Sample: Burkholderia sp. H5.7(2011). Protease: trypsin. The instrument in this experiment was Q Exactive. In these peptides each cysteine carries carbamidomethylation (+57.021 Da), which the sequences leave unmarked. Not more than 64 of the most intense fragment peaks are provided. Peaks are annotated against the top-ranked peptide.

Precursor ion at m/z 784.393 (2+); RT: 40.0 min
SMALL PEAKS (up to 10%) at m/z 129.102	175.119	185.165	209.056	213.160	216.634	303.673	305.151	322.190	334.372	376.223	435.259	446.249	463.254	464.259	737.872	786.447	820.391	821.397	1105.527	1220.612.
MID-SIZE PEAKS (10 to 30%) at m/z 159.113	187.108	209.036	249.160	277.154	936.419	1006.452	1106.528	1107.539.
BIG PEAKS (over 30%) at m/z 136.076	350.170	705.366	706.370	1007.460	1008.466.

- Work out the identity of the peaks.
  y1 +R (175.12), y2 +F (322.19), y6 (705.37), y7 +D (820.39), y9 +AD (1006.45), y10 +V (1105.53), b2 +SV (187.11), b3 +Y (350.17), b4 +L (463.25), a2 (159.11), a4 (435.26), internal LV-CO (185.17), internal LV (213.16), internal YL-CO (249.16), internal YL (277.15), internal VYL (376.22), Imm-Y (136.08)

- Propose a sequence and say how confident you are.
  SVYLVADDPGTQFR, near certain, 99%

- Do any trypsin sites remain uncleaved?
  No missed sites.

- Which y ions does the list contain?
  y1, y2, y6, y7, y9 and y10.

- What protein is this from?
  Uncharacterized protein (DPR02_17280, A0AAQ0JKJ4, Burkholderia cepacia), residues 112 to 125; the same sequence is also encoded elsewhere (other genes: 2).

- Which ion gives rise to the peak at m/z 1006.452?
  The ion y9 gives the peak at m/z 1006.452; it corresponds to the last 9 residues (ADDPGTQFR), charge 1+.